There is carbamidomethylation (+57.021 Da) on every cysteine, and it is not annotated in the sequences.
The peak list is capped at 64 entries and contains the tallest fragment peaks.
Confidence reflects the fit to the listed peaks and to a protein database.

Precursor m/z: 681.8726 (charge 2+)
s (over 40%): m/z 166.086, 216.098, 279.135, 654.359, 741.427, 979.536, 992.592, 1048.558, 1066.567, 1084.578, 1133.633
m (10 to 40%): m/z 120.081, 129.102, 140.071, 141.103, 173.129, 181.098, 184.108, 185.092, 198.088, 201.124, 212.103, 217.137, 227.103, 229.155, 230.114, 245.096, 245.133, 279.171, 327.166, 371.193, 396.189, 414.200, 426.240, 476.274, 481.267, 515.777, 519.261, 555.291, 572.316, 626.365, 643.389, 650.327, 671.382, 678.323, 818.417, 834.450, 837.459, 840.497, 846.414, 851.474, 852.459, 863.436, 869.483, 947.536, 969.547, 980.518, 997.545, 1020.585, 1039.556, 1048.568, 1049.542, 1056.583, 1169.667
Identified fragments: 120.081 -> Imm-F, 166.086 -> y1, 212.103 -> b2-H2O, 230.114 -> b2, 279.171 -> y2, 327.166 -> internal-PTQ, 414.200 -> internal-PTQS, 426.240 -> b8-H2O++, 555.291 -> b5-NH3, 572.316 -> b5, 643.389 -> a6, 654.359 -> b6-NH3, 671.382 -> b6, 851.474 -> b8-H2O, 852.459 -> b8-NH3, 869.483 -> b8, 947.536 -> y8, 969.547 -> a9, 979.536 -> b9-H2O, 980.518 -> b9-NH3, 997.545 -> b9, 1056.583 -> a10, 1066.567 -> b10-H2O, 1084.578 -> b10, 1133.633 -> y10
Sequence: QTSVRVPTQSLF, 99%
Calculated mass: 1361.7303 Da | Error: +0.2 ppm | Intensity explained: 42% | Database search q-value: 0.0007 | Source protein: TPR_MLP1_2 domain-containing protein (npp-21, Q5WRT9) | Measured neutral mass: 1361.731 Da

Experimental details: Material from Caenorhabditis elegans was analysed. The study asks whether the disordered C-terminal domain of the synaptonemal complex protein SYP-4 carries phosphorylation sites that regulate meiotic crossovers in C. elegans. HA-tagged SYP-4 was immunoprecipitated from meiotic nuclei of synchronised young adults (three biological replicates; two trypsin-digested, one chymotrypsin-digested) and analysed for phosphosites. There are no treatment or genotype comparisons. Recorded for this sample: strain: syp-4::ha(ie29); gfp::cosa-1(meIs8); genotype: HA-tagged SYP-4, GFP-tagged COSA-1; material: meiotic nuclei from germline; time: young adult (48 hours after L1); medium: peptone-enriched nematode growth medium with E. coli OP50; treatment: bait: anti-HA antibody (SYP-4::HA); extract: anti-HA immunoprecipitation, in-gel digestion. The digesting enzyme was chymotrypsin.